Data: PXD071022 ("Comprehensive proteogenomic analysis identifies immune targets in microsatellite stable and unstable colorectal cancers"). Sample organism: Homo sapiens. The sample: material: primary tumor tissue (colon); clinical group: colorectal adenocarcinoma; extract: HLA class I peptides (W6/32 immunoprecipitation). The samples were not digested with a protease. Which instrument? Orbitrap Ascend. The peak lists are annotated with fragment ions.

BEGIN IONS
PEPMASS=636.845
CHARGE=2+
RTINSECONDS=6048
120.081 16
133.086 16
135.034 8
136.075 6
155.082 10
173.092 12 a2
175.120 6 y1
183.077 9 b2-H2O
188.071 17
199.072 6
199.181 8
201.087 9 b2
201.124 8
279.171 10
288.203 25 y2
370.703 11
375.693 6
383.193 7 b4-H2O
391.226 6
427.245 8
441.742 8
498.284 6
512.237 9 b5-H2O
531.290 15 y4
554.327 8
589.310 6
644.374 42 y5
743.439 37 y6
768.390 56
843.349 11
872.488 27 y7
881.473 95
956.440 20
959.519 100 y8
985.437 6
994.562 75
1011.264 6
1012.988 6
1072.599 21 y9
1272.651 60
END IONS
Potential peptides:
- EAISEVLQDLR - 99%
Chemical formula: C54H93N15O20 | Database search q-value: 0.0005 | Residues the ladder does not order: E1-A2, Q8-D9